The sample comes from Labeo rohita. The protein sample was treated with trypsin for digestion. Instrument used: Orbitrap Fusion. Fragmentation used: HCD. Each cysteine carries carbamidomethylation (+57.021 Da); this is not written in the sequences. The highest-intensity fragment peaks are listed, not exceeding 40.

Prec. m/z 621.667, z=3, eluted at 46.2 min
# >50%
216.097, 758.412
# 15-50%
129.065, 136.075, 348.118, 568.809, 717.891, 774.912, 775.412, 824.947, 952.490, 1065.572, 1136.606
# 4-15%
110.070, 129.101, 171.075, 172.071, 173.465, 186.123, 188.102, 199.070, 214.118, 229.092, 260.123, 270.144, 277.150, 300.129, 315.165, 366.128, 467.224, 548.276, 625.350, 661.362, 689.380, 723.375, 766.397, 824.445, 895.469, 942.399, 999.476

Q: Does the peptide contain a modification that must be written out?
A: No, nothing to report.

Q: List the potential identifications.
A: {"TNVNGGAIAIGHPLGASGTR": "almost certain"}

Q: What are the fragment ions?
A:
ion	m/z
immonium H	110.07
internal GA	129.07
internal NG	172.07
internal NV-CO	186.12
a2	188.10
b2-NH3	199.07
internal NV	214.12
b2	216.10
internal NGG	229.09
internal NGGA	300.13
b3	315.17
y6	548.28
y12++	568.81
y13++	625.35
y7	661.36
y15++	689.38
y16++	717.89
y8	758.41
y17-NH3++	766.40
y17++	774.91
y17++ iso1	775.41
y18++	824.45
y18++ iso1	824.95
y9	895.47
y10	952.49
y11	1065.57
y12	1136.61